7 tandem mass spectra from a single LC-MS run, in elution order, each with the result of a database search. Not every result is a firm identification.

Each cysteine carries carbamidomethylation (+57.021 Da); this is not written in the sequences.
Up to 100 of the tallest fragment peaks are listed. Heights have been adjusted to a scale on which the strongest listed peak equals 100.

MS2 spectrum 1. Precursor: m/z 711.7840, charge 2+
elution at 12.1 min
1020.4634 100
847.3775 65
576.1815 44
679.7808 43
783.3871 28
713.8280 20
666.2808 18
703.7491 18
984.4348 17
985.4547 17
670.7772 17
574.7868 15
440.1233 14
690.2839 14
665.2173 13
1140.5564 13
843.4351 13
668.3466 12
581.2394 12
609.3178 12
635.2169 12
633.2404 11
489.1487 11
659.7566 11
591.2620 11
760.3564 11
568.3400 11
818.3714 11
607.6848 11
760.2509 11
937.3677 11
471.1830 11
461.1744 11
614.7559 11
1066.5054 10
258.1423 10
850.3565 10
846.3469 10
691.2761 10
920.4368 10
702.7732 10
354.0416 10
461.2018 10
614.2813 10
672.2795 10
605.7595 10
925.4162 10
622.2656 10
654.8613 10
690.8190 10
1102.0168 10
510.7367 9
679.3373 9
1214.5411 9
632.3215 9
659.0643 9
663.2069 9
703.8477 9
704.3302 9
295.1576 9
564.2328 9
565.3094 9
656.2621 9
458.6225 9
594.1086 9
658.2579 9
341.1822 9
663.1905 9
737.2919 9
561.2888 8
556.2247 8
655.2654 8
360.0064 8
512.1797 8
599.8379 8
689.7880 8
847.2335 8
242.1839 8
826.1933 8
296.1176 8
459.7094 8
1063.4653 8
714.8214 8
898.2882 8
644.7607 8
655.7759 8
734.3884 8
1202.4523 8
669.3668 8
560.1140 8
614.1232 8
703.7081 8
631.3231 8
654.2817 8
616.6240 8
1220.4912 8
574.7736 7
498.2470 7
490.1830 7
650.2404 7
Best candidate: DYCHSMGIM[Oxidation]HR - 20% or DYCHSM[Oxidation]GIMHR - 10%
Same sequence; the site is what is uncertain.
Assignments, assuming the first:
564.23  y9-NH3²⁺
565.31  y5-CH4SO
576.18  b4
622.27  y10-CH4SO²⁺
635.22  a5
654.28  y10²⁺
663.21  b5
679.78  precursor-CH4SO²⁺
702.77  precursor-H2O²⁺
760.36  y6
783.39  y7-CH4SO
847.38  y7
920.44  y8-CH4SO
984.43  y8

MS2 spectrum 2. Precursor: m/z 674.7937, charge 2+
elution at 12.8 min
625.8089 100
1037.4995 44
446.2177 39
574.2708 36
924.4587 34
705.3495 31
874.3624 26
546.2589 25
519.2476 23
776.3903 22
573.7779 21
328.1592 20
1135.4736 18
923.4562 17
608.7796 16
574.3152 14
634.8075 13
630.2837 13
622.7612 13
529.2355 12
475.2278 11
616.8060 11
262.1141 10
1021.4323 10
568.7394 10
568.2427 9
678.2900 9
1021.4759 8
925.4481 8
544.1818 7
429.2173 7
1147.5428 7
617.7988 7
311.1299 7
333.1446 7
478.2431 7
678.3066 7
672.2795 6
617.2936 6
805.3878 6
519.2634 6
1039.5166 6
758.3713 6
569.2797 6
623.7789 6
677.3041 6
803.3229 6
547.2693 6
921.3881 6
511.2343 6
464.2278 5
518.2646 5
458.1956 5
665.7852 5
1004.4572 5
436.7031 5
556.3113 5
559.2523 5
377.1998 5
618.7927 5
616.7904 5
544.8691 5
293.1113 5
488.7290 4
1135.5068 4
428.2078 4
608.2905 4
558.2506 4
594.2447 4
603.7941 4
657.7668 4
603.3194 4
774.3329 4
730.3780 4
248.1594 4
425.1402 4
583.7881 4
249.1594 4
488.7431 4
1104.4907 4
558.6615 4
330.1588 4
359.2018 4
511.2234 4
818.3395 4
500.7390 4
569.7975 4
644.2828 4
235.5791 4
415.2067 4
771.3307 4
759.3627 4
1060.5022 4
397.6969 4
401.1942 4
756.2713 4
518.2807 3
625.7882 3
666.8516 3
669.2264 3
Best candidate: NVNFAMKS[Phospho]ETK - 90% or NVNFAMKSET[Phospho]K - 5%
Same sequence; the site is what is uncertain.
Assignments, assuming the first:
248.16  y2
262.11  int. NF
311.13  b3-NH3
328.16  b3
377.20  y3
425.14  int. KS[Phospho]E
446.22  y4-H3PO4
458.20  b4-NH3
475.23  b4
478.24  int. FAMK
511.22  y8²⁺
518.26  a5
519.26  y9-H3PO4²⁺
529.24  b5-NH3
546.26  b5
568.24  y9²⁺
568.74  y9²⁺ M+1
574.32  y5-H3PO4
608.78  y10-H2O²⁺
625.81  precursor-H3PO4²⁺
665.79  precursor-H2O²⁺
672.28  y5
677.30  b6
705.35  y6-H3PO4
776.39  y7-H3PO4
803.32  y6
805.39  b7
874.36  y7
923.46  y8-H3PO4
1021.43  y8
1037.50  y9-H3PO4
1104.49  b10-H3PO4
1135.47  y9

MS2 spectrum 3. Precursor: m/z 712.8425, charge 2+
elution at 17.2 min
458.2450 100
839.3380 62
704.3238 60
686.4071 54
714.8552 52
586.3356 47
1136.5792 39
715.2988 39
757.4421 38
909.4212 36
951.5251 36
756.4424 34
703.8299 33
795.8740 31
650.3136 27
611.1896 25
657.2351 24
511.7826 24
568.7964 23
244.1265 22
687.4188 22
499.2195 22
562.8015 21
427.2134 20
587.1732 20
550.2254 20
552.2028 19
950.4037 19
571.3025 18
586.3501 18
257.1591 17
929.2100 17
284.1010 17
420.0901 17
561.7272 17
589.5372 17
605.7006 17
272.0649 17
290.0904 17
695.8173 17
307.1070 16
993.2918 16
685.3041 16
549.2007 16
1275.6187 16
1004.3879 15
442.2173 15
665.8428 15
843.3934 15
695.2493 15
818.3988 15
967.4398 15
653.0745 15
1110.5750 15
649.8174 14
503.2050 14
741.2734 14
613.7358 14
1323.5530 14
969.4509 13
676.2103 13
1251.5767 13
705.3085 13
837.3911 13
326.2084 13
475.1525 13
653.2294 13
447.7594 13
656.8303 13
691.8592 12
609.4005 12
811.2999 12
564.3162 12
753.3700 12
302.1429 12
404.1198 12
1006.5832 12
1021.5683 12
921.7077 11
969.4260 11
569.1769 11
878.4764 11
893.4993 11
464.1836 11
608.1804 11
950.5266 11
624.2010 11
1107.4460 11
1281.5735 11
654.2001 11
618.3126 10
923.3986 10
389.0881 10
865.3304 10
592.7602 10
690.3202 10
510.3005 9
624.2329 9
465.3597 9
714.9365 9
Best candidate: CQDAGHAVKPWR - 99%
Assignments:
272.06  b2-NH3
404.12  b3
458.25  y3
475.15  b4
568.80  y10²⁺
586.35  y4
703.83  precursor-H2O²⁺
704.32  precursor-NH3²⁺
756.44  y6
839.34  b8
893.50  y7
950.40  b9-NH3
950.53  y8
967.44  b9
1021.57  y9
1136.58  y10

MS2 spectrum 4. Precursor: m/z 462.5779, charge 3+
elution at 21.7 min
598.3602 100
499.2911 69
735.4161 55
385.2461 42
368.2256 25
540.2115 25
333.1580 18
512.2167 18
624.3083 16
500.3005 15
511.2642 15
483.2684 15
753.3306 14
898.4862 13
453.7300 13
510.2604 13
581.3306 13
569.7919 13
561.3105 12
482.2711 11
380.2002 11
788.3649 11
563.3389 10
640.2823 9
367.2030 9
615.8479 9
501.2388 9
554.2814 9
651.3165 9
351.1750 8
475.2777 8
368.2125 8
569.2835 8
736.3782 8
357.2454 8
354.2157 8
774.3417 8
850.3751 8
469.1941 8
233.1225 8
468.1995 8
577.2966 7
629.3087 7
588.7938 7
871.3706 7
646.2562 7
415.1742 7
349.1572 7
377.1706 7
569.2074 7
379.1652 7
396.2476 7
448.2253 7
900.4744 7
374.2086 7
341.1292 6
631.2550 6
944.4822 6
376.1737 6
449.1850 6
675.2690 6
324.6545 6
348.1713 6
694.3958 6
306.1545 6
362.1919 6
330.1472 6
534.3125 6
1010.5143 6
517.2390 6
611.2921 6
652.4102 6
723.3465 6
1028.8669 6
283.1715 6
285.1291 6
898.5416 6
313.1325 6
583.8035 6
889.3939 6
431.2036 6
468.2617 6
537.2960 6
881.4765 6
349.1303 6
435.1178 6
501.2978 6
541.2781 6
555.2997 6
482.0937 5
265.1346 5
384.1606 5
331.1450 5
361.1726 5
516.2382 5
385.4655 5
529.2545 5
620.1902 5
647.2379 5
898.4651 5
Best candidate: LYT[Dehydrated]QYHVNPLR - 85%
Assignments:
351.18  int. HVN
368.21  y6²⁺
368.23  y3-NH3
385.25  y3
448.23  int. HVNP
482.27  y4-NH3
499.29  y4
501.24  b8²⁺
512.22  int. T[Dehydrated]QYH
581.33  y5-NH3
598.36  y5
735.42  y6
788.36  b6
898.49  y7

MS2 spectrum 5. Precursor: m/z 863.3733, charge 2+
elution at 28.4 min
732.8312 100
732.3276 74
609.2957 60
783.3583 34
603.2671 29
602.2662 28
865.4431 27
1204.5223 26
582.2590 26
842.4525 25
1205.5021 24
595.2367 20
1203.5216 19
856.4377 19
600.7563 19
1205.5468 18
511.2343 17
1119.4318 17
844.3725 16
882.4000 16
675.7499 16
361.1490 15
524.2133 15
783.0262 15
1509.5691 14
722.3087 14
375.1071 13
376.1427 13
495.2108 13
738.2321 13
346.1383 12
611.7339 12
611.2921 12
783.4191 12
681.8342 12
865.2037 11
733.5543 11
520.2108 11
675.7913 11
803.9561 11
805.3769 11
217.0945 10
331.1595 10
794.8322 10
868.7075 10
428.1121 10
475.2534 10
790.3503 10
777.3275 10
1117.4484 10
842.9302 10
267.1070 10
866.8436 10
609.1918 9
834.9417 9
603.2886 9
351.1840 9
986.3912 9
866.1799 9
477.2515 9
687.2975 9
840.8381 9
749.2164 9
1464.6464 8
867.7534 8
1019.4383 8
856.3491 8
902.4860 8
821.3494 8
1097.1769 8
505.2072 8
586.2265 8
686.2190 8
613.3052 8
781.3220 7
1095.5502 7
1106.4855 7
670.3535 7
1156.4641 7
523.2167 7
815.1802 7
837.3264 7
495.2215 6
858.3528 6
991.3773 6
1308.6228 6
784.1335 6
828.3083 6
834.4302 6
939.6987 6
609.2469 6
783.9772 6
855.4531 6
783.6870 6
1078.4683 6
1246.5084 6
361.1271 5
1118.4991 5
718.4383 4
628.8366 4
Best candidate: FDPYPSHSADPYMAK - 70%
Assignments:
495.22  y4-NH3
505.21  b4-H2O
523.22  b4
602.27  y11²⁺
609.30  y5
732.33  y13²⁺
732.83  y13²⁺ M+1
781.32  b14-H2O²⁺
844.37  b7
882.40  y8
1019.44  y9
1106.49  y10
1117.45  b10
1203.52  y11
1204.52  y11 M+1

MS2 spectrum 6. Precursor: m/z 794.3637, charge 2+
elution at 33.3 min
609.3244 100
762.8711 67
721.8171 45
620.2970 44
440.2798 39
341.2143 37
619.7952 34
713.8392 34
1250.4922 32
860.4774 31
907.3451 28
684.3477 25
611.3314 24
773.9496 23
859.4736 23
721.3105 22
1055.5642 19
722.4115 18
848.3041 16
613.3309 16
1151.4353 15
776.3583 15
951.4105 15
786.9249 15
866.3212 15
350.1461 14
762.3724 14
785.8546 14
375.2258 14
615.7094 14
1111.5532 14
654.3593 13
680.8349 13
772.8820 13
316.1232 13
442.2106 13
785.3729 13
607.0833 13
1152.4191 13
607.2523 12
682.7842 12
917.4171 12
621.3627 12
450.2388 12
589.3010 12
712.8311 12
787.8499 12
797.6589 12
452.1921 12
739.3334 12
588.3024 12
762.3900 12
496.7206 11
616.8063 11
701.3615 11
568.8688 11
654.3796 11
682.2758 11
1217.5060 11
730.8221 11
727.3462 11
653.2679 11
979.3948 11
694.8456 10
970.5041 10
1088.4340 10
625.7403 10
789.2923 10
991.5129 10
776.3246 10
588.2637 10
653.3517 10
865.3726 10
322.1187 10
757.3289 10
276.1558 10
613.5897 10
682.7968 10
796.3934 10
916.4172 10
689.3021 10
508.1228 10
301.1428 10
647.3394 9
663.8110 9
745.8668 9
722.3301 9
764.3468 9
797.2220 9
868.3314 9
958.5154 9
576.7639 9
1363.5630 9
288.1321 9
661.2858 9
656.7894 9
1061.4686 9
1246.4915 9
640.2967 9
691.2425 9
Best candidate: YWTM[Oxidation]MHIPHVEK - 70% or YWTMM[Oxidation]HIPHVEK - 30%
Same sequence; the site is what is uncertain.
Assignments, assuming the first:
276.16  y2
350.15  b2
375.23  y3
607.25  b9²⁺
609.32  y5
619.80  y10²⁺
620.30  y10²⁺ M+1
656.79  b10²⁺
680.83  y11-CH4SO²⁺
712.83  y11²⁺
721.31  b11²⁺
722.41  y6
762.37  precursor-CH4SO²⁺
785.37  precursor-H2O²⁺
785.85  precursor-NH3²⁺
848.30  b6-H2O
859.47  y7
866.32  b6
951.41  a7
979.39  b7

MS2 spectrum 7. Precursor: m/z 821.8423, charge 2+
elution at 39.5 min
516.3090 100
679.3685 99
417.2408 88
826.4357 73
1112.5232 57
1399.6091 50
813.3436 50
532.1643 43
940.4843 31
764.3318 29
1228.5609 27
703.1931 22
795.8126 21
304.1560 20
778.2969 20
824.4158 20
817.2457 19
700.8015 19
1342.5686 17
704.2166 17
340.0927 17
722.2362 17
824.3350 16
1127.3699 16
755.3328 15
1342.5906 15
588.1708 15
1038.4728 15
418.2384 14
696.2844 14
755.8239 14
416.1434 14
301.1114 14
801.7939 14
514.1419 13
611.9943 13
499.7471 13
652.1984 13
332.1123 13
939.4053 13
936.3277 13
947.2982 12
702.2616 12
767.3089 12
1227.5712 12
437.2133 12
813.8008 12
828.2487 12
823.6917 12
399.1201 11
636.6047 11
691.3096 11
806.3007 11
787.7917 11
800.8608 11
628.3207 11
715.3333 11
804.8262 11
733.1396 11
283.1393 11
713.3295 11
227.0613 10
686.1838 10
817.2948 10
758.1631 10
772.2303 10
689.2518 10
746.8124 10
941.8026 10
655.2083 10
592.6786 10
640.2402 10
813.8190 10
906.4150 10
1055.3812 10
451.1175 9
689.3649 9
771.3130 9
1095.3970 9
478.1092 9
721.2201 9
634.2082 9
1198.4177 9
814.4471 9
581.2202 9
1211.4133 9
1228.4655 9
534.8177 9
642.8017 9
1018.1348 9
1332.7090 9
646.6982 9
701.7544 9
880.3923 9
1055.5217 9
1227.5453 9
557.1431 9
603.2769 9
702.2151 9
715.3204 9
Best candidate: DQGDDGDNFYVIER - 99%
Assignments:
227.06  b2-NH3
301.11  b3
304.16  y2
399.12  b4-NH3
416.14  b4
417.24  y3
514.14  b5-NH3
516.31  y4
679.37  y5
686.18  b7-NH3
691.31  y12-H2O²⁺
755.33  y13-H2O²⁺
755.82  y13-NH3²⁺
764.33  y13²⁺
813.34  precursor-NH3²⁺
817.25  b8
826.44  y6
940.48  y7
947.30  b9-NH3
1038.47  y8-NH3
1055.52  y8
1112.52  y9
1127.37  b10
1227.57  y10
1342.59  y11
1399.61  y12

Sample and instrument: Conditions of this sample: organism: Macaca fascicularis; material: sperm. The enzyme used for digestion was trypsin. MS used: timsTOF Pro.